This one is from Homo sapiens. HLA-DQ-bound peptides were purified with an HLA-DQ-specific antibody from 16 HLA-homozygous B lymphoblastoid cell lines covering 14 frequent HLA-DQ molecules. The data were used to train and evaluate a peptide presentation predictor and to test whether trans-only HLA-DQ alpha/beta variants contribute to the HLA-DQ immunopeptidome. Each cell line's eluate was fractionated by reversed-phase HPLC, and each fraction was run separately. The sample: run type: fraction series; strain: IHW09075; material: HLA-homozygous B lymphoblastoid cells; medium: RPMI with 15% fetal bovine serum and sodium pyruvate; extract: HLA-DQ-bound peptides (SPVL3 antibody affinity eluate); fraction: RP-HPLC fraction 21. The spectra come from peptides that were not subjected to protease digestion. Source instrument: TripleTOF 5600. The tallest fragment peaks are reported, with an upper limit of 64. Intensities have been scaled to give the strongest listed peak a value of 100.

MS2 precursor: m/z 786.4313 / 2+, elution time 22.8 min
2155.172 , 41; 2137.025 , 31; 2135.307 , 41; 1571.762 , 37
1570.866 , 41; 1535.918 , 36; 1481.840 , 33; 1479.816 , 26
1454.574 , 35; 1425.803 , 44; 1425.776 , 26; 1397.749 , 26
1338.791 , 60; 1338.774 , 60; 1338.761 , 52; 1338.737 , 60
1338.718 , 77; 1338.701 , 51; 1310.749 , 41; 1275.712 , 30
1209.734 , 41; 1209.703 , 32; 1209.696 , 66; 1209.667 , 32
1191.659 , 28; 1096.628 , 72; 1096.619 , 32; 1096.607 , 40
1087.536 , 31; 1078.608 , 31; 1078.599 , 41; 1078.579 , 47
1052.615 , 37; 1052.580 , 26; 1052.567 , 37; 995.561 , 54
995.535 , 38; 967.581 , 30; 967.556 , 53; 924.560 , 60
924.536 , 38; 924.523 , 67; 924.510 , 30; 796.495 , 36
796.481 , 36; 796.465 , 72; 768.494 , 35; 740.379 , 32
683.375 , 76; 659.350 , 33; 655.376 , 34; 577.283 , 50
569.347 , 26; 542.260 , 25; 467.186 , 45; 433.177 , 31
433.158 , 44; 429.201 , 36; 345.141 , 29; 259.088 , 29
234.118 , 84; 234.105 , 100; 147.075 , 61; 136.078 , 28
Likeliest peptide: ALIDRNIQATLESQ
Match probability: 0.99
Runners-up: none
Modifications: none; Theoretical neutral mass: 1570.8315 Da; Intensity explained: 32%; Taxon: Homo sapiens; Measured neutral mass: 1570.848 Da
Identified fragments: 147.075 y1 | 234.105 y2 | 577.283 y5 | 569.347 b5 | 683.375 b6 | 796.465 b7 | 924.523 b8 | 995.561 b9 | 1096.607 b10 | 1209.696 b11 | 1338.737 b12 | 1425.776 b13 | 345.141 y3-H2O | 1078.599 b10-H2O | 1191.659 b11-H2O | 967.556 a9 | 1310.749 a12